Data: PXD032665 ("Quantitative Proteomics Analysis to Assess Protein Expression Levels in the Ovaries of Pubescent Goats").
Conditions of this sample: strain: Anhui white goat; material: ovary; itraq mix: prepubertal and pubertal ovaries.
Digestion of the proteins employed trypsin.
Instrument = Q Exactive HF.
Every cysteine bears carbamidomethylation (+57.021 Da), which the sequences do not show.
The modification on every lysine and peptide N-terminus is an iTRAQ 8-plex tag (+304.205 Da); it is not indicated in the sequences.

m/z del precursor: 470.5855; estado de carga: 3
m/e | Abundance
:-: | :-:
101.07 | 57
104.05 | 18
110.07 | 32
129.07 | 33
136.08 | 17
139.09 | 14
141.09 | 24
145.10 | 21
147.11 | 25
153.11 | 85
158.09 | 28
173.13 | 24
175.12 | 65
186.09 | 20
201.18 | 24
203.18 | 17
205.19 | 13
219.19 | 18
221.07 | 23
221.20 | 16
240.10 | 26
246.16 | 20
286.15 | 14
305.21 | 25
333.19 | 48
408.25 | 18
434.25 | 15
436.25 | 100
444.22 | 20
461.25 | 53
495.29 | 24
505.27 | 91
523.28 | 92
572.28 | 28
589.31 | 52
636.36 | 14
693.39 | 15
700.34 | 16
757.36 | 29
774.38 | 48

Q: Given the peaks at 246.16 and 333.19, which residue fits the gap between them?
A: They sit 87.03 apart, and that matches serine (S) (residue mass 87.03).

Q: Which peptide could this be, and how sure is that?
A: MSLGQQQSAR, near certain, 99%

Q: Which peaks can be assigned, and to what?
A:
101.07 → imm(Q)
104.05 → imm(M)
158.09 → y1-NH3
175.12 → y1
186.09 → internal-GQ
246.16 → y2
286.15 → y5-H2O 2+
333.19 → y3
408.25 → a1
436.25 → b1
444.22 → y4-NH3
461.25 → y4
495.29 → a2
505.27 → b2-H2O
523.28 → b2
572.28 → y5-NH3
589.31 → y5
636.36 → b3
693.39 → b4
700.34 → y6-NH3
757.36 → y7-NH3
774.38 → y7

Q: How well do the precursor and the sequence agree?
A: The error is -3.7 ppm, given a calculated m/z of 470.5873.

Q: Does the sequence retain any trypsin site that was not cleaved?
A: None present.

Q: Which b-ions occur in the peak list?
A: b1, b2, b3 and b4.

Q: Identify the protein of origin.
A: LIM and cysteine rich domains 1 (LMCD1, A0A452EDQ2), residues 17 to 26 (shared; other genes: 2).